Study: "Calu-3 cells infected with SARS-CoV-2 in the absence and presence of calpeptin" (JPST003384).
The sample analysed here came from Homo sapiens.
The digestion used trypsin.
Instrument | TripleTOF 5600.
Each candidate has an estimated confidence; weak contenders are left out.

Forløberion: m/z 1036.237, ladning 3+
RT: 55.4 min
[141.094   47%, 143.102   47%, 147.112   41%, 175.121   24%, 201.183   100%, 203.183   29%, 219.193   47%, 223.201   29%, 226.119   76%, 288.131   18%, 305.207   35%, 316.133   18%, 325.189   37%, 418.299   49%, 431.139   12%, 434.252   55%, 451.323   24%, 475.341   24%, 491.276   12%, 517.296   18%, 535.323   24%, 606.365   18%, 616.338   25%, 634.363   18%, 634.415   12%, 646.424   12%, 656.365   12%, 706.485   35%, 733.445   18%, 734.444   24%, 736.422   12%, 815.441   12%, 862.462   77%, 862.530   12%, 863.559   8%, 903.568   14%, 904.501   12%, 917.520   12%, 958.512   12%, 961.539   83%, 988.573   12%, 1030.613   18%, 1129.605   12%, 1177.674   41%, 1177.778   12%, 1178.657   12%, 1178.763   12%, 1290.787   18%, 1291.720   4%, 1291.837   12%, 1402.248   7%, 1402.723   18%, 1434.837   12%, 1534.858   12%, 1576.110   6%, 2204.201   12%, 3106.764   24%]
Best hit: (+304.21)-ETVVEVPQVTWEDIGGLEDVK(+304.21)R
Match confidence: 90%
PTMs: an iTRAQ 8-plex tag on the N-terminus and an iTRAQ 8-plex tag on K21; Theoretical neutral mass: 3105.6808 Da; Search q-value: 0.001; Protein: Transitional endoplasmic reticulum ATPase (VCP, P55072); Species: Homo sapiens; Observed mass: 3105.689 Da
Interpreted peaks:
- y1, 175.121
- y3, 706.485
- y8, 1177.674
- y9, 1290.787
- y11, 1534.858
- b1, 434.252
- b3, 634.363
- b4, 733.445
- b6, 961.539
- b2-H2O, 517.296
- a3, 606.365